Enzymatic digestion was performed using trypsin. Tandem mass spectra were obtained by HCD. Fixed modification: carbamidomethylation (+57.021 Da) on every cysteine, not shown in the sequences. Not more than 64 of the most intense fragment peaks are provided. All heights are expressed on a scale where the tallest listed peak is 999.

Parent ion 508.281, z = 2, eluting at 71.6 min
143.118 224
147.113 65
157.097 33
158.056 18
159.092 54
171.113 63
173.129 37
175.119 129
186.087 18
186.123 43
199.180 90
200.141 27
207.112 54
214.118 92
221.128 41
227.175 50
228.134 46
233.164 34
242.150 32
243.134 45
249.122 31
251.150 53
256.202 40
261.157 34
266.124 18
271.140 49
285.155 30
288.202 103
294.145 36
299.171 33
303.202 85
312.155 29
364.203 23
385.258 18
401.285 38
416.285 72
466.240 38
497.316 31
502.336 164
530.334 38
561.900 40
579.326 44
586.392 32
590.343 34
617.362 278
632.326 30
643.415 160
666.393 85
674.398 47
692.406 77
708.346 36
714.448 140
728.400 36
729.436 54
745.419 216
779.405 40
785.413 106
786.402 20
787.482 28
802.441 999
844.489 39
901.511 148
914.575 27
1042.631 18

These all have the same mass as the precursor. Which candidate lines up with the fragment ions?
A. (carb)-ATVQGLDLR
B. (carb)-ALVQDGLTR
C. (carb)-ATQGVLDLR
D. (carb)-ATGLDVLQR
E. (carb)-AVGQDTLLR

Answer: E
Matched b and y ions by option: 3 for A, 3 for B, 3 for C, 2 for D and 10 for E.

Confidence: 99%
Matched peaks: 157.097: internal-VG | 175.119: y1 | 186.087: internal-GQ | 186.123: a2 | 199.180: internal-LL-CO | 214.118: b2 | 227.175: internal-LL | 271.140: b3 | 285.155: internal-VGQ | 288.202: y2 | 401.285: y3 | 502.336: y4 | 617.362: y5 | 728.400: y6-NH3 | 745.419: y6 | 785.413: y7-NH3 | 802.441: y7 | 901.511: y8